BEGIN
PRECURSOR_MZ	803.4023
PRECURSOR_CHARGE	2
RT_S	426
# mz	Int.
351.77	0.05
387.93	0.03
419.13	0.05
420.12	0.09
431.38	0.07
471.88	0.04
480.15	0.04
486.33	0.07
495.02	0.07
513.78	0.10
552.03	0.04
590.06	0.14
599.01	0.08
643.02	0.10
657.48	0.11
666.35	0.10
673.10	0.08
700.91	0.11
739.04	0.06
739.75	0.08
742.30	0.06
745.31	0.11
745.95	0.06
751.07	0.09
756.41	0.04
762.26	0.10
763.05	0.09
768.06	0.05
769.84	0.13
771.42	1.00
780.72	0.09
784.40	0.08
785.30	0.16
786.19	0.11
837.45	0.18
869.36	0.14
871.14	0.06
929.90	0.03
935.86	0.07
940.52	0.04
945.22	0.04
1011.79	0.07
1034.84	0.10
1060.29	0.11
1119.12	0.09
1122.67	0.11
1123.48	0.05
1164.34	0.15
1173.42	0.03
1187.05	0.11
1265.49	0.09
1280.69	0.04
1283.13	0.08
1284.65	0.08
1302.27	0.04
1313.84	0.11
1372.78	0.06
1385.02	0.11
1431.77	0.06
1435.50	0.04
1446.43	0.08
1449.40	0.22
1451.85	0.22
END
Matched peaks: 420.12 b1, 666.35 y6, 869.36 b5, 940.52 b6, 1011.79 b7, 1284.65 b10-18, 1431.77 b11
Sequence: [+304.2071]-DNHVVAAGSM[+15.9949]ER (very likely)
Chemical formula: C59[13C]7H109N19[15N]2O23S; Mass error: -0.1 ppm; Matched intensity: 9%; Backbone bonds with an ion: 5 of 11; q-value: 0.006; From protein: Nicotinate-nucleotide pyrophosphorylase [carboxylating] (Qprt, Q91X91); Neutral mass: 1604.790 Da

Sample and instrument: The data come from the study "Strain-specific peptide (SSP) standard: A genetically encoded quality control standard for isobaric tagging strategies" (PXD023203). Biological source: Mus musculus. Sample details: material: liver; mixed channels: liver from 8 mouse strains (129S1/SvImJ, A/J, C57BL/6J, CAST/EiJ, NOD/ShiLtJ, NZO/HlLtJ, PWK/PhJ, WSB/EiJ). For digestion, trypsin was used. The fragmentation method was CID, and the measurements were made on Orbitrap Eclipse. Fragments were measured at unit resolution, so match them within 0.5 m/z.